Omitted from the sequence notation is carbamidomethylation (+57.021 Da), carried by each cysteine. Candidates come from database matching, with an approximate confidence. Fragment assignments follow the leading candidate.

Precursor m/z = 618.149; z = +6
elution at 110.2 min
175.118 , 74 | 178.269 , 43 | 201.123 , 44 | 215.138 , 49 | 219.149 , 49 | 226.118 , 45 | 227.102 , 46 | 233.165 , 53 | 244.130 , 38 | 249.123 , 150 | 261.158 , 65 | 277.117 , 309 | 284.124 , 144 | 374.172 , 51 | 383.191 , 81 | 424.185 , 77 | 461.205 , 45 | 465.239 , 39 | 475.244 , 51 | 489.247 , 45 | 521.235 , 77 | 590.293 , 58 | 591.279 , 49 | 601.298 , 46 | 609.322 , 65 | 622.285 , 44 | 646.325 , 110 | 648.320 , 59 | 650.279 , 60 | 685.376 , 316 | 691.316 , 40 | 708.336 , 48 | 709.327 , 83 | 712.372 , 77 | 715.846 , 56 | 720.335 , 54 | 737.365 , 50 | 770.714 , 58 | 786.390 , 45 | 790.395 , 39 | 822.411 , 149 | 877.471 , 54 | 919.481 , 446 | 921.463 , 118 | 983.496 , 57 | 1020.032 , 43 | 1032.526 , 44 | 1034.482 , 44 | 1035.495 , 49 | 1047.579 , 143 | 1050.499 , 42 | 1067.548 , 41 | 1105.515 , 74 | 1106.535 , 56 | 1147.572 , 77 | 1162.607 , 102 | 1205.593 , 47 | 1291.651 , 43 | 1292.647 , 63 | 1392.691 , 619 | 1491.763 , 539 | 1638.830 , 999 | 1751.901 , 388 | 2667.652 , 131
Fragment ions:
175.118,y1
201.123,VT internal
215.138,TI internal
227.102,PE internal
233.165,IF-CO internal
244.130,DK internal
249.123,a2
261.158,IF internal
277.117,b2
284.124,PAD internal
374.172,EFP internal
383.191,PEVG internal
424.185,b3
475.244,y3
521.235,b4
622.285,a5
646.325,y10^2+
650.279,b5
685.376,y5
720.335,b13-H2O^2+
919.481,y7
983.496,y16^2+
1047.579,y8
1067.548,y18^2+
1147.572,b21-H2O^2+
1162.607,y9
1291.651,y10
1292.647,y10 isotope
1392.691,y11
1491.763,y12
1638.830,y13
1751.901,y14
Best match: FEFPEVGDQGHTIIPADVIFVTEDKPHPIYHR
ID confidence: very high, 99%
Mods: none | Monoisotopic mass: 3702.8471 Da | Bond coverage: 17 of 31 | Residues the ladder does not order: F1-E2, V6-I14, P15-A16, D17-V18, P26-H27, P28-I29, Y30-H31

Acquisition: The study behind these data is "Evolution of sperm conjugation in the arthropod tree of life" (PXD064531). Sample conditions: organism: Cuerna striata; material: spermatostyles (pooled from several males); extract: SDS-PAGE gel slice, in-gel tryptic digest; fraction: gel slice 3. Protease used: trypsin. The spectra were recorded on Orbitrap Fusion Lumos.